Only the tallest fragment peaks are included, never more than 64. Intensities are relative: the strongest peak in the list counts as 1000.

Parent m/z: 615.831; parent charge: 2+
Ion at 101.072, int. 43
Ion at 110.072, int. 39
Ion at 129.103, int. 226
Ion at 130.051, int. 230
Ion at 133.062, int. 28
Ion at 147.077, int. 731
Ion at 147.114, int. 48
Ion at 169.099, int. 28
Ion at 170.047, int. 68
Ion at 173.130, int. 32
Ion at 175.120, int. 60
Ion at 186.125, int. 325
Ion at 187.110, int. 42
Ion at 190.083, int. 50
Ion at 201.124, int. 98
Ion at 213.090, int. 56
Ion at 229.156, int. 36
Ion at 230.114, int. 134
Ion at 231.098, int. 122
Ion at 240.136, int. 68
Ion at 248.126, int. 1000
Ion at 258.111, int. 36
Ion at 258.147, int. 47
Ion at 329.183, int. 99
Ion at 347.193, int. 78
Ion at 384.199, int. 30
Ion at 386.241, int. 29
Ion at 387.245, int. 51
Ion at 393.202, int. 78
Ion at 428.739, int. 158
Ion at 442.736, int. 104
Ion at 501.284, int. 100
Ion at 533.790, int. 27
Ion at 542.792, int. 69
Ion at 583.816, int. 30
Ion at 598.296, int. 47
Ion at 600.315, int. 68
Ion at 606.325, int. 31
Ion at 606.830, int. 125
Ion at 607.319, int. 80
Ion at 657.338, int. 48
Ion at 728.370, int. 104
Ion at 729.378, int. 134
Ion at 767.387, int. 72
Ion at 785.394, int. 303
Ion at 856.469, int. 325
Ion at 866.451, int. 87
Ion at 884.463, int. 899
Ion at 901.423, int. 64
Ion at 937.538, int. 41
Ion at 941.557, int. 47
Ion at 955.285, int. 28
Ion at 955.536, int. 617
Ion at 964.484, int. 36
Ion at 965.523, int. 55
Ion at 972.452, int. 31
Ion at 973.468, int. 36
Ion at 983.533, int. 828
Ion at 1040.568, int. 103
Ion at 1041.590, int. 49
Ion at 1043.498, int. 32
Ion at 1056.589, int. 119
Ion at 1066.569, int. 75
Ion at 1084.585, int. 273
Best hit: EGGRTVGAGVVTQ 0.99
Theoretical neutral mass: 1229.6364 Da
Matched intensity: 77%
Bonds covered: 7 of 12
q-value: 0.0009
Source protein: Elongation factor Tu (tuf, A0A1M6M036)
Order not fixed by the main ion series: E1-V6
Fragment matches: Imm-Q 101.072 | y1-NH3 130.051 | y1 147.077 | internal TV-CO 173.130 | internal TV 201.124 | y2-H2O 230.114 | y2-NH3 231.098 | internal TVG-H2O 240.136 | y2 248.126 | internal TVG 258.147 | y3-H2O 329.183 | y3 347.193 | b9-H2O++ 384.199 | b9++ 393.202 | b10++ 442.736 | b12-H2O++ 533.790 | b12++ 542.792 | b6 600.315 | prec-H2O++ 606.830 | prec-NH3++ 607.319 | b7 657.338 | b8 728.370 | b9-H2O 767.387 | b9 785.394 | a10 856.469 | b10-H2O 866.451 | b10 884.463 | a11 955.536 | b11-H2O 965.523 | b11 983.533 | a12 1056.589 | b12-H2O 1066.569 | b12 1084.585

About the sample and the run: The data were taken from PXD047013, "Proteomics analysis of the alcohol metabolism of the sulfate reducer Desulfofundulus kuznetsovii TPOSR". The sample under study is from Desulfofundulus sp. TPOSR. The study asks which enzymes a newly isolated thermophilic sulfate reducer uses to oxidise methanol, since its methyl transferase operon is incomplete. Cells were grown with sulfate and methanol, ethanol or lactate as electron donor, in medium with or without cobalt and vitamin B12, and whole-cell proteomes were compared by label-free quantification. Recorded for this sample: strain: TPOSR (DSM 110707); genome: GCF_011393055.1; material: cells; treatment: methanol (20 mM) as electron donor; time: mid-exponential phase. Enzymatic digestion was performed using trypsin. Note that the data were acquired on Orbitrap Exploris 480 with HCD fragmentation.